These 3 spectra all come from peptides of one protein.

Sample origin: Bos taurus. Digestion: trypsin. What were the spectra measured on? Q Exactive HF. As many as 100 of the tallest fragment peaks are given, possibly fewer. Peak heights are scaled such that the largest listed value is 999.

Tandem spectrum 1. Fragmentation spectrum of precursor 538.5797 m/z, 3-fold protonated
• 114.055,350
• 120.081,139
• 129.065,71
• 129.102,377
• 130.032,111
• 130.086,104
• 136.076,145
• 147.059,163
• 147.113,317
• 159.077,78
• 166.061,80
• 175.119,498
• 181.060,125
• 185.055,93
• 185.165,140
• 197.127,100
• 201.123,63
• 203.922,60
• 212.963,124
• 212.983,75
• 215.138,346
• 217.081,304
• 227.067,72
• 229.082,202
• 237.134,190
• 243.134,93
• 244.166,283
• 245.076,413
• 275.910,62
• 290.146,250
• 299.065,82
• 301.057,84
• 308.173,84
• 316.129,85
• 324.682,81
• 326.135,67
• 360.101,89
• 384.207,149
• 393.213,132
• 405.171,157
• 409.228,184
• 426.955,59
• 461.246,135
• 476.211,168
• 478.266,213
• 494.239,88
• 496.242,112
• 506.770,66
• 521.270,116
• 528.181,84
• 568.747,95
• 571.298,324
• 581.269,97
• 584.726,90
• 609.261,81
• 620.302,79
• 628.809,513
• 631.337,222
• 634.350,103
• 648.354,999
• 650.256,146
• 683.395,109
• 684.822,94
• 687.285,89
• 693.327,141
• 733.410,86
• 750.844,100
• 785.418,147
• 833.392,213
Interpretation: [Acetyl]-ADEDGEGIHPAAPHR
Probability: 99%
Fragment annotation: 114.055 = b1, 175.119 = y1, 229.082 = b2, 308.173 = internal-GIH, 324.682 = y6^2, 360.101 = internal-DED, 393.213 = y7^2, 409.228 = y3, 478.266 = y9^2, 571.298 = y11^2, 620.302 = y12-NH3^2, 628.809 = y12^2, 631.337 = y6-NH3, 648.354 = y6, 684.822 = y13-NH3^2, 693.327 = y13^2, 750.844 = y14^2, 785.418 = y7

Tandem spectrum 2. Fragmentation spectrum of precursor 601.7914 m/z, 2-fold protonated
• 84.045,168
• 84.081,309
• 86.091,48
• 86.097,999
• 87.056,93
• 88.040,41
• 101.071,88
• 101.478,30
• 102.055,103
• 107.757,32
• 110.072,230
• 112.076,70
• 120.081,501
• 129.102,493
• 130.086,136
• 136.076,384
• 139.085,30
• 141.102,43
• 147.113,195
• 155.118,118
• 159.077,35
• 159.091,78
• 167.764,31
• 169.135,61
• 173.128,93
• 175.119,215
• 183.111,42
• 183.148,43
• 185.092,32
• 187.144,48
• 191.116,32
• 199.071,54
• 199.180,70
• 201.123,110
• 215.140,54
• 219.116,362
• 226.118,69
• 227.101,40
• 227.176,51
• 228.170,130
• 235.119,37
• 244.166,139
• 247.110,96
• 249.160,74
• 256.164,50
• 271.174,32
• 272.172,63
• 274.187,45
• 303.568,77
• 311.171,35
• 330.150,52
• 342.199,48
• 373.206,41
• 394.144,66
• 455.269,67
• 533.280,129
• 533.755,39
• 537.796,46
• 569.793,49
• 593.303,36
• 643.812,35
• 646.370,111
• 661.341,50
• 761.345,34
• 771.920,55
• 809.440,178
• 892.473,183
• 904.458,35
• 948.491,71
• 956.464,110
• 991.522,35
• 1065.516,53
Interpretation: M[Oxidation]VM[Oxidation]YLNMLR
Probability: 99%
Fragment annotation: 86.097 = imm L/I, 87.056 = imm N, 136.076 = imm Y, 175.119 = y1, 183.111 = b2-CH4SO, 219.116 = a2, 247.110 = b2, 271.174 = y2-NH3, 394.144 = b3, 533.280 = y4, 646.370 = y5, 809.440 = y6, 956.464 = y7

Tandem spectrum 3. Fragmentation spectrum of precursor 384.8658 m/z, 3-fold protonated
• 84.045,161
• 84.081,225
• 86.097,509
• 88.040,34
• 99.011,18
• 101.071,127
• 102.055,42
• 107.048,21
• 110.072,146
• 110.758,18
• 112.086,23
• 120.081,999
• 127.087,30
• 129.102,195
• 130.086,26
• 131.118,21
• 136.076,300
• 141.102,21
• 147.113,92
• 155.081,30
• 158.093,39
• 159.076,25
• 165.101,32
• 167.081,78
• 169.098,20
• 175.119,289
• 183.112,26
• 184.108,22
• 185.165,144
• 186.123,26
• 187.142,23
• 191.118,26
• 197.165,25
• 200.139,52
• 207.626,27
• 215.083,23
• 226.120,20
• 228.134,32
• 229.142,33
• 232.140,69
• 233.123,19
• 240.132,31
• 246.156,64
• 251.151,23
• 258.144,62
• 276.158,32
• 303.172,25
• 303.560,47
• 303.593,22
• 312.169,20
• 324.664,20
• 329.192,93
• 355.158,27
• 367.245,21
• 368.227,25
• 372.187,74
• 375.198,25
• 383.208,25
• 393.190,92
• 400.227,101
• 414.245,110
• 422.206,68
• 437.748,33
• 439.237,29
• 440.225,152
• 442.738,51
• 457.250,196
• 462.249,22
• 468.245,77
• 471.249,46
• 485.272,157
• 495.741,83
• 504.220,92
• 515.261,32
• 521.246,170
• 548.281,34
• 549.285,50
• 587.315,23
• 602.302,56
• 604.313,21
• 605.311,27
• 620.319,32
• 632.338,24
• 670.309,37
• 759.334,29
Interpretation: KENIFQM[Oxidation]AR
Probability: 99%
Fragment annotation: 84.045 = imm E-H2O, 84.081 = imm K-NH3, 86.097 = imm L/I, 101.071 = imm Q, 102.055 = imm E, 112.086 = imm R-NH3, 120.081 = imm F, 158.093 = y1-NH3, 175.119 = y1, 200.139 = internal-NI-CO, 228.134 = internal-NI, 240.132 = b2-H2O, 246.156 = y2, 258.144 = b2, 329.192 = y3-CH4SO, 355.158 = b3-NH3, 372.187 = b3, 375.198 = internal-NIF, 393.190 = y3, 457.250 = y4-CH4SO, 468.245 = b4-NH3, 485.272 = b4, 504.220 = y4-NH3, 521.246 = y4, 632.338 = b5

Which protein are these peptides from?
Sorting nexin-27 (SNX27, A5PKA5).

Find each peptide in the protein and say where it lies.
ADEDGEGIHPAAPHR (2-16), MVMYLNMLR (411-419), KENIFQMAR (525-533).

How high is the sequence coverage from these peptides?
They cover 33 of 541 residues (6%).